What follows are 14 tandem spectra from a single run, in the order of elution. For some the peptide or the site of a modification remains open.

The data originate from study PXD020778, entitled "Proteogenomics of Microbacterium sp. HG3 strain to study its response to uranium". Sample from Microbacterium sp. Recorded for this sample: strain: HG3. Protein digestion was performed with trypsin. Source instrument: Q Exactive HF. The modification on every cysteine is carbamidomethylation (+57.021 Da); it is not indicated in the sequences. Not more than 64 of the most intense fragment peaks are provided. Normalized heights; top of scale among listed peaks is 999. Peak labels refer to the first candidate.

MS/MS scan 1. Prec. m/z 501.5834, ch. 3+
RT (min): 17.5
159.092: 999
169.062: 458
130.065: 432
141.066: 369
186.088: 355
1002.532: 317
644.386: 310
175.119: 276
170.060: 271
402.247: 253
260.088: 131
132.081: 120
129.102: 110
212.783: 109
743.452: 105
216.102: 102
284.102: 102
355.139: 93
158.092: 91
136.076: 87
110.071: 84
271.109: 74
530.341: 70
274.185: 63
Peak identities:
y1 +R: 175.119
y2 +V: 274.185
y3 +Q: 402.247
y4 +K: 530.341
y5 +N: 644.386
y6 +V: 743.452
y9 +SGD: 1002.532
b2 +AN: 186.088
b2-NH3: 169.062
b3-NH3: 355.139
a2: 158.092
int(SGD): 260.088
imm(W): 159.092
Candidate: ANWESGDVNKQVR
Chance of being right: 99%
Modifications: none | Calculated monoisotopic mass: 1501.7274 Da | Cleavages seen: 8 of 12

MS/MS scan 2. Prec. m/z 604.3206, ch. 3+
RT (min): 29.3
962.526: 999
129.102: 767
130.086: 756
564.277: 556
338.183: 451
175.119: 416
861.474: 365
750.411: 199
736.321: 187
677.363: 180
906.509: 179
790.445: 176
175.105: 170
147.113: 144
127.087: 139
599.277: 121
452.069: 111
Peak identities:
y1 +R: 175.119
y2 +Y: 338.183
y4 +PE: 564.277
y5 +L: 677.363
y6 +L: 790.445
y7 +A: 861.474
y8 +T: 962.526
b5: 599.277
b6 +H: 736.321
Candidate: RAM(ox)HSHITALLPEYR
Chance of being right: 99%
Modifications: oxidation on M3 | Calculated monoisotopic mass: 1809.9308 Da | Cleavages seen: 9 of 14

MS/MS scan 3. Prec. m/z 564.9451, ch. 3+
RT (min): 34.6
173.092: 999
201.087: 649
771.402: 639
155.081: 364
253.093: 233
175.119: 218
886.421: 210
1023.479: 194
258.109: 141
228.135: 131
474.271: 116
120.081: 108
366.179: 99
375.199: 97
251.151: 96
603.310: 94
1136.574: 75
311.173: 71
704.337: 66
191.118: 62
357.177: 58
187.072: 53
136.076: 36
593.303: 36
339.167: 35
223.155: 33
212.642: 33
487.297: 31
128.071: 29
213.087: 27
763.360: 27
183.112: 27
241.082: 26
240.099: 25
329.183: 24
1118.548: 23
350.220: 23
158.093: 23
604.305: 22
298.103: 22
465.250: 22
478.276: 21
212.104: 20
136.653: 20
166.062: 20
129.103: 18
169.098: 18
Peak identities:
y1 +R: 175.119
y3 +AE: 375.199
y4 +V: 474.271
y5 +E: 603.310
y7 +PA: 771.402
y8 +D: 886.421
y9 +H: 1023.479
y10 +L: 1136.574
b2 +AE: 201.087
y1-NH3: 158.093
y10-H2O: 1118.548
a2: 173.092
int(PA): 169.098
int(EG): 187.072
int(DP): 213.087
int(LH-CO): 223.155
int(GAV): 228.135
int(EGA-H2O): 240.099
int(LH): 251.151
int(HD): 253.093
int(EGA): 258.109
int(VLH): 350.220
int(EGAV): 357.177
int(LHD): 366.179
Candidate: AEEGAVLHDPAEVAER
Chance of being right: 98%
Modifications: none | Calculated monoisotopic mass: 1691.8115 Da | Cleavages seen: 9 of 15

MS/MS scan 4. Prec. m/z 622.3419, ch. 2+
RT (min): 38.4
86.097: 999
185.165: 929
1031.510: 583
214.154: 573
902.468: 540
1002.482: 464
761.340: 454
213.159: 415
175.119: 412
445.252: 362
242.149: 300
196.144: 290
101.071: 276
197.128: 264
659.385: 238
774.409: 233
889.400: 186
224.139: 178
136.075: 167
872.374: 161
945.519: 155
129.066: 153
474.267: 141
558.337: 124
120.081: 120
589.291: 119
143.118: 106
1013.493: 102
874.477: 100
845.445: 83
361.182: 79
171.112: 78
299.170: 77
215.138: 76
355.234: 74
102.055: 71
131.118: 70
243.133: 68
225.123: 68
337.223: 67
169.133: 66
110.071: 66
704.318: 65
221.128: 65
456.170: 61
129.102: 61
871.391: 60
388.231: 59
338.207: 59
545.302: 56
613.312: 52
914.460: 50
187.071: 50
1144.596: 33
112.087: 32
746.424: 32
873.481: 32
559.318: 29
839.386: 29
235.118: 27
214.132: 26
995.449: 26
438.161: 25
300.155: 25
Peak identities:
y1 +R: 175.119
y4 +GGV: 388.231
y5 +G: 445.252
y6 +I: 558.337
y7 +T: 659.385
y8 +D: 774.409
y9 +A: 845.445
y10 +G: 902.468
y11 +E: 1031.510
y12 +L: 1144.596
b2 +VL: 213.159
y11-H2O: 1013.493
a2: 185.165
int(GA-CO): 101.071
int(GA): 129.066
int(EG): 187.071
int(TI-H2O): 197.128
int(TI): 215.138
int(LE-H2O): 225.123
int(LE): 243.133
int(LEG): 300.155
imm(L/I): 86.097
imm(E): 102.055
imm(R-NH3): 112.087
Candidate: VLEGADTIGGGVR
Chance of being right: 90%
Modifications: none | Calculated monoisotopic mass: 1242.6568 Da | Cleavages seen: 10 of 12
Probably mixed in: AVQAGASLAEAVR (2+), giving b2 171.112, b3 299.170, y4 474.267, y5 545.302, y9 873.481

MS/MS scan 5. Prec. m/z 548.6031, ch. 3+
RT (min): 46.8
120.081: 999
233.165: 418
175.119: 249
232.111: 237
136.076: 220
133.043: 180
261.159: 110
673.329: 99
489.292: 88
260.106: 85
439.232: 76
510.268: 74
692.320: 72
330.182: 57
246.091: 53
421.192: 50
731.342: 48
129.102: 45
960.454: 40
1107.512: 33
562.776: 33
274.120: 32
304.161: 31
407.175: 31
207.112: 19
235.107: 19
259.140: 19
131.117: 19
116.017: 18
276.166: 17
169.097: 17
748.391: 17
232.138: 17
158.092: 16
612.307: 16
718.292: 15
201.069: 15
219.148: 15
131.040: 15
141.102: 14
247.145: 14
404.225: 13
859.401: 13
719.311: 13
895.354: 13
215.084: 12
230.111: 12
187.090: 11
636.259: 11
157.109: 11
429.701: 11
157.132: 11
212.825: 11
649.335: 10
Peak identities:
y1 +R: 175.119
y4 +SAR: 489.292
y10 2+: 562.776
y11 2+ +V: 612.307
y12 2+ +C: 692.320
b2 +FL: 261.159
b3 +C: 421.192
y1-H2O: 157.109
y1-NH3: 158.092
y7-NH3: 731.342
y8-NH3: 859.401
y9-NH3: 960.454
y10-NH3: 1107.512
a2: 233.165
int(VF-CO): 219.148
int(TQ): 230.111
int(CV-CO): 232.111
int(VF): 247.145
int(CV): 260.106
int(LC): 274.120
int(CVF): 407.175
imm(F): 120.081
imm(C(cam)): 133.043
Candidate: FLCVFTQSGDSARR
Chance of being right: 90%
Modifications: only the fixed ones | Calculated monoisotopic mass: 1642.7886 Da | Cleavages seen: 5 of 13

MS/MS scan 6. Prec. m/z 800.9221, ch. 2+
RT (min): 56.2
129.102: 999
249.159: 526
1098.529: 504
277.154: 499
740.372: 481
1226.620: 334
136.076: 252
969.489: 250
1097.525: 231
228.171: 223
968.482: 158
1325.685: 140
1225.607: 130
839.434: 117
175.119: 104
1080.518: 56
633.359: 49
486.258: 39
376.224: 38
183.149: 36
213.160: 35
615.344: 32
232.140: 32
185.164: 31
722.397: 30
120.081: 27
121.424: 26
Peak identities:
y1 +R: 175.119
y2 +G: 232.140
y6: 740.372
y7 +V: 839.434
y8 +E: 968.482
y9 +E: 1097.525
b2 +LY: 277.154
b3 +V: 376.224
b5 +KE: 633.359
b5-H2O: 615.344
a2: 249.159
int(VK): 228.171
int(VKEE): 486.258
imm(F): 120.081
imm(Y): 136.076
Candidate: LYVKEEVPFYTGR
Chance of being right: 99%
Modifications: none | Calculated monoisotopic mass: 1599.8297 Da | Cleavages seen: 8 of 12

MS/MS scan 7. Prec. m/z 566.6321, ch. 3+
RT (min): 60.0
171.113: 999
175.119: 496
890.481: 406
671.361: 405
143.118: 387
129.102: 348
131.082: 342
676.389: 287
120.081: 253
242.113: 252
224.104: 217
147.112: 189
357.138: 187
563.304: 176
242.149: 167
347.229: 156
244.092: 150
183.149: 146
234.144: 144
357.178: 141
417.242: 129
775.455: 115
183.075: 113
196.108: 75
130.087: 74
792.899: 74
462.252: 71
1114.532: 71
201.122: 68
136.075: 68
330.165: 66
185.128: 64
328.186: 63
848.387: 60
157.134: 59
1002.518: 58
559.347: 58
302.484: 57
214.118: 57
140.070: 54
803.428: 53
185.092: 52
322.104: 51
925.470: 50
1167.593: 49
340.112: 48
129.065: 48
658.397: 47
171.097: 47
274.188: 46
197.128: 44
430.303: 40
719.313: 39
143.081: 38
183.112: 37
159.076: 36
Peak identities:
y1 +R: 175.119
y3 +LE: 417.242
y7: 803.428
y12 2+: 671.361
y15 2+ +GAD: 792.899
b2 +LG: 171.113
b3 +A: 242.149
b4 +D: 357.178
y10-NH3: 1114.532
a2: 143.118
int(GAD): 244.092
int(SEL): 330.165
Candidate: LGADPLGDRVASELER
Chance of being right: 90%
Modifications: none | Calculated monoisotopic mass: 1696.8744 Da | Cleavages seen: 7 of 15

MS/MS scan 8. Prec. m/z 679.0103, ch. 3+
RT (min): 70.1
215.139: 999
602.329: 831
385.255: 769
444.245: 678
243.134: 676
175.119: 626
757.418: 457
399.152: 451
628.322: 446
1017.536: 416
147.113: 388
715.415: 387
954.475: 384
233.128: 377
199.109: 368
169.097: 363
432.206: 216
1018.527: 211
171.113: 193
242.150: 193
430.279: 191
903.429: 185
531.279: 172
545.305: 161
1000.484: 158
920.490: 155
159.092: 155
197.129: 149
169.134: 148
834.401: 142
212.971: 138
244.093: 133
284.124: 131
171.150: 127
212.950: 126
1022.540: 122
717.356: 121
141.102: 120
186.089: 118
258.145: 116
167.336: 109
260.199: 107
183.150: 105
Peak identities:
y1 +R: 175.119
y3 +PL: 385.255
y7: 757.418
y8 +Y: 920.490
y9 +P: 1017.536
b3 +RM(ox)Q: 432.206
b5 +PV: 628.322
b8-CH4SO: 954.475
int(GSL): 258.145
Candidate: RM(ox)QPVFQDPYGSLDPLR
Chance of being right: 90%
Modifications: oxidation on M2 | Calculated monoisotopic mass: 2033.9993 Da | Cleavages seen: 7 of 16

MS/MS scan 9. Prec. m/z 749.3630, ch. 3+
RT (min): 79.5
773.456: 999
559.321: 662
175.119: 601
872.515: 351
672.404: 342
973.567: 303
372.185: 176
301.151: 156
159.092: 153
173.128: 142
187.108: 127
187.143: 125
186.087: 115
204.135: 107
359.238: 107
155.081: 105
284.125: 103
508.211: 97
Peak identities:
y1 +R: 175.119
y3 +AI: 359.238
y5 +AE: 559.321
y6 +I: 672.404
y7 +T: 773.456
y8 +V: 872.515
y9 +T: 973.567
b2 +VS: 187.108
b3 +N: 301.151
b4 +A: 372.185
b3-NH3: 284.125
int(GP): 155.081
int(NA): 186.087
imm(W): 159.092
Candidate: VSNAWGGTCGPGETVTIAEAIR
Chance of being right: 45%
Also possible: VSNAWGSACGPGETVTIAEAIR, 45%

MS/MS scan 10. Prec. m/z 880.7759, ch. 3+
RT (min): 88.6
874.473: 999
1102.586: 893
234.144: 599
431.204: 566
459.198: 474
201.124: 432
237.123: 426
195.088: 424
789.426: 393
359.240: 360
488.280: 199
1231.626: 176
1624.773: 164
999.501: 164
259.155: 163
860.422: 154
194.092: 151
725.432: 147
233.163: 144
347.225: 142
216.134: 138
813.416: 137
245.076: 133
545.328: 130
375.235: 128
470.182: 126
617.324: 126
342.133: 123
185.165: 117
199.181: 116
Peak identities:
y3 +LAR: 359.240
y4 +E: 488.280
y5 +E: 617.324
b8: 874.473
b10 +LD: 1102.586
b11 +E: 1231.626
b14 +TYE: 1624.773
y7-NH3: 813.416
y8-NH3: 999.501
Candidate: RFLGATIDLDETYEWGREELAR
Chance of being right: 90%
Modifications: none | Calculated monoisotopic mass: 2639.2980 Da | Cleavages seen: 7 of 21

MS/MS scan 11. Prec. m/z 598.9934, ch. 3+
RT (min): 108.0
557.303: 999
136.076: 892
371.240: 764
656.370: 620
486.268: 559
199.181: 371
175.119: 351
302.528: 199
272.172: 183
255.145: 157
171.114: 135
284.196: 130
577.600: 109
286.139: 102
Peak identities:
y1 +R: 175.119
y2 +P: 272.172
y3 +V: 371.240
y4 +D: 486.268
y5 +A: 557.303
y6 +V: 656.370
b3 +ILG: 284.196
y2-NH3: 255.145
a2: 199.181
int(LG): 171.114
int(VAD): 286.139
imm(Y): 136.076
Candidate: ILGLTSYYDIVADVPR
Chance of being right: 90%
Modifications: none | Calculated monoisotopic mass: 1793.9564 Da | Cleavages seen: 7 of 15

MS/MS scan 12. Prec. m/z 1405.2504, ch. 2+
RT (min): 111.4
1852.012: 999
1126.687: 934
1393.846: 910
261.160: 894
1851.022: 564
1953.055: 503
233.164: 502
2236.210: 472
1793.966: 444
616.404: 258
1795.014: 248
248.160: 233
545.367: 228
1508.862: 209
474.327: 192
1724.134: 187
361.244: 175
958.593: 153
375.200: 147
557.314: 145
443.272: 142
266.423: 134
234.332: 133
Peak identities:
y2 +TK: 248.160
y3 +I: 361.244
y4 +L: 474.327
y5 +A: 545.367
y6 +A: 616.404
y10: 958.593
y12 +PA: 1126.687
y15 +GPL: 1393.846
y16 +D: 1508.862
y20: 1851.022
b2 +FI: 261.160
b4-H2O: 443.272
b5-H2O: 557.314
a2: 233.164
y20 isotope: 1852.012
Candidate: FIVTNPDATGPSTDGPLPATGAIAALITK
Chance of being right: 90%
Modifications: none | Calculated monoisotopic mass: 2808.4909 Da | Cleavages seen: 11 of 28

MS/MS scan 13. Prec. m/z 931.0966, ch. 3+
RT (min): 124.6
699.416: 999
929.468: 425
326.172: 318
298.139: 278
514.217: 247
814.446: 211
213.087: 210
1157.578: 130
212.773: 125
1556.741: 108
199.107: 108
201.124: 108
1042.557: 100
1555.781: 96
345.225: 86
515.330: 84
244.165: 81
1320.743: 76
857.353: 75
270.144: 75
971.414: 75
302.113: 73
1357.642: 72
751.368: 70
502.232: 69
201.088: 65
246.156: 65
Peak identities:
y2 +AR: 246.156
y3 +V: 345.225
y5 +GL: 515.330
y7 +PS: 699.416
y8 +D: 814.446
y9 +D: 929.468
y10 +I: 1042.557
y11 +D: 1157.578
b4: 502.232
b3-H2O: 298.139
int(PT): 199.107
int(AE): 201.088
int(SL): 201.124
int(PD): 213.087
int(PTA): 270.144
int(WD): 302.113
int(PDL): 326.172
int(PTAED): 514.217
Candidate: DSLWDYPDLMPTAEDIDDPSGLVAR
Chance of being right: 90%
Modifications: none | Calculated monoisotopic mass: 2790.2694 Da | Cleavages seen: 9 of 24

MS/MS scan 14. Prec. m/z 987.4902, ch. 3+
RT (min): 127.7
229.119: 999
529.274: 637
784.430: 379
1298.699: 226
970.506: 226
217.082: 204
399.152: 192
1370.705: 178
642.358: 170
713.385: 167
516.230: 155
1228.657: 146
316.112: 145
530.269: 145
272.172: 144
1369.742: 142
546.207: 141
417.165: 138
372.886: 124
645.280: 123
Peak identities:
y5: 529.274
y6 +L: 642.358
y7 +A: 713.385
y8 +A: 784.430
y9 +W: 970.506
y12 +AEK: 1298.699
y13 +A: 1369.742
b2 +VE: 229.119
b5 +TDA: 516.230
b6 +E: 645.280
int(TD): 217.082
int(DAE): 316.112
int(ETDA): 417.165
Candidate: VETDAELDGIFSAATAAAEKWAALPAADR
Chance of being right: 90%
Modifications: none | Calculated monoisotopic mass: 2959.4563 Da | Cleavages seen: 10 of 28